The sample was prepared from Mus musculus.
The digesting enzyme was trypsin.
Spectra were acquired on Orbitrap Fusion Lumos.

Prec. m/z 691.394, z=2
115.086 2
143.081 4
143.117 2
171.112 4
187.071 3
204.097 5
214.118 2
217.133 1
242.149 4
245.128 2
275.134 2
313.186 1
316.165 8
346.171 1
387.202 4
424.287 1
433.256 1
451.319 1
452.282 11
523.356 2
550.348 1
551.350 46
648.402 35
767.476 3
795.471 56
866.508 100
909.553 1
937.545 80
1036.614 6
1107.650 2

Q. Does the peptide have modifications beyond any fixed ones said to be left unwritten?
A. Yes, report a TMTpro tag on the N-terminus.

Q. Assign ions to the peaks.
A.
- y2+ +AN, 204.097
- y3+ +A, 275.134
- y4+ +A, 346.171
- b1+ +[TMTpro]-F, 452.282
- b2+ +V, 551.350
- b3+ +P, 648.402
- b4+ +F, 795.471
- b5+ +A, 866.508
- b6+ +A, 937.545
- b7+ +V, 1036.614
- b8+ +A, 1107.650
- y2-NH3+, 187.071
- a1+, 424.287
- a2+, 523.356
- a4+, 767.476
- a6+, 909.553
- internal AA-CO, 115.086
- internal AA, 143.081
- internal AV-CO, 143.117
- internal AV, 171.112
- internal AAA, 214.118
- internal PF-CO, 217.133
- internal AAV, 242.149
- internal PF, 245.128
- internal AAVA, 313.186
- internal PFA, 316.165
- internal PFAA, 387.202

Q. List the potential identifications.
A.
- [TMTpro]-FVPFAAVAAAN: 99%

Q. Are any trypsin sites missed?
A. No.